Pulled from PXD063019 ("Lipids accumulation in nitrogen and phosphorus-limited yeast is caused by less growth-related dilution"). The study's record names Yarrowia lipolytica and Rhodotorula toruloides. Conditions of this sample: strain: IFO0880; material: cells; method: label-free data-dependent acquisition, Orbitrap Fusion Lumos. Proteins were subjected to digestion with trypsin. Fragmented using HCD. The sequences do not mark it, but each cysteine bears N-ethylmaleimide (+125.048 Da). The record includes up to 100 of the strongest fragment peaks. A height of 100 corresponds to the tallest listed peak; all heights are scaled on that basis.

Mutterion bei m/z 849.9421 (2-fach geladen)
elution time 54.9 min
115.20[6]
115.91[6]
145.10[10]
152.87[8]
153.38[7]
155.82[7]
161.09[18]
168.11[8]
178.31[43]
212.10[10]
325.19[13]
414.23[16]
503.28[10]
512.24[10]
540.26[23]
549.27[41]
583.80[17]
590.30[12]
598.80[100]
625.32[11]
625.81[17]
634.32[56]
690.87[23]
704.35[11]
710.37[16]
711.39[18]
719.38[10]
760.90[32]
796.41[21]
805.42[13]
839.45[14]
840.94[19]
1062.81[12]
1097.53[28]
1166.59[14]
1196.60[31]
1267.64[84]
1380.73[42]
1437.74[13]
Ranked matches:
  TPVHLYQGSNVALGTAA (prob. 0.99)
Theoretical neutral mass: 1697.8737 Da
Error: -2.4 ppm
Cleavages seen: 8 of 16
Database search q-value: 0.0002
Measured neutral mass: 1697.870 Da
Cleavage: one end was not made by the enzyme
Stretches of unproven order: T1-Q7, G8-N10
What each peak is: 598.80 (b11(2+)); 1267.64 (b12); 634.32 (b12(2+)); 1380.73 (b13); 549.27 (b10(2+)); 760.90 (b15-H2O(2+)); 1196.60 (b11); 1097.53 (b10); 540.26 (b10-H2O(2+)); 690.87 (b13(2+)); 796.41 (b16-H2O(2+)); 840.94 (p-H2O(2+)); 161.09 (y2); 625.81 (b12-NH3(2+)); 710.37 (b14-H2O(2+)); 414.23 (y5-H2O); 839.45 (b7); 805.42 (b16(2+)); 1437.74 (b14); 590.30 (b11-NH3(2+)); 625.32 (b12-H2O(2+)); 719.38 (b14(2+)); 503.28 (y6)